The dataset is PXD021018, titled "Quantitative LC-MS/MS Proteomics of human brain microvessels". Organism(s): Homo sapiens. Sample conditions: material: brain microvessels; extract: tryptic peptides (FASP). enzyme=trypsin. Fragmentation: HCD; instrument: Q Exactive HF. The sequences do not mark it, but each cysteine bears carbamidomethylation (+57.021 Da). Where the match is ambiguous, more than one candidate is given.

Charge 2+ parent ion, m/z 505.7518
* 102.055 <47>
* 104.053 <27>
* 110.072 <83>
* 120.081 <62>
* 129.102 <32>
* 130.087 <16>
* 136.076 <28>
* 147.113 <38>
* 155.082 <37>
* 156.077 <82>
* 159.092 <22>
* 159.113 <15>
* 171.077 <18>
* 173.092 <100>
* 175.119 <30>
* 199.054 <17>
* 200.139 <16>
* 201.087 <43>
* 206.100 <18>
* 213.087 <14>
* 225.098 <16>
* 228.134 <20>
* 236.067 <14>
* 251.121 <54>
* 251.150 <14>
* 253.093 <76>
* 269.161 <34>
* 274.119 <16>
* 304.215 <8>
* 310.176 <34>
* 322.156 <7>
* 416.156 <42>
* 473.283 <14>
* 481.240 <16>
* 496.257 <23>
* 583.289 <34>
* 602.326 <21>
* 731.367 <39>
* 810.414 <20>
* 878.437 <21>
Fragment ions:
ion	m/z
y1	147.113
y2	310.176
y3	496.257
y4	583.289
y6	810.414
b2	201.087
y1-H2O	129.102
y1-NH3	130.087
a2	173.092
immonium E	102.055
immonium Y	136.076
immonium W	159.092
Likeliest peptide: AENLSWYK
Probability: 99%
Competing matches: n/a
PTMs: none | Intensity explained: 35% | Bond coverage: 5 of 7 | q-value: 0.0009 | From protein: Dynamin-1 (DNM1, Q05193) | Location: 547-554 | Organism: Homo sapiens | Observed mass: 1009.489 Da | Specificity: one end was not made by the enzyme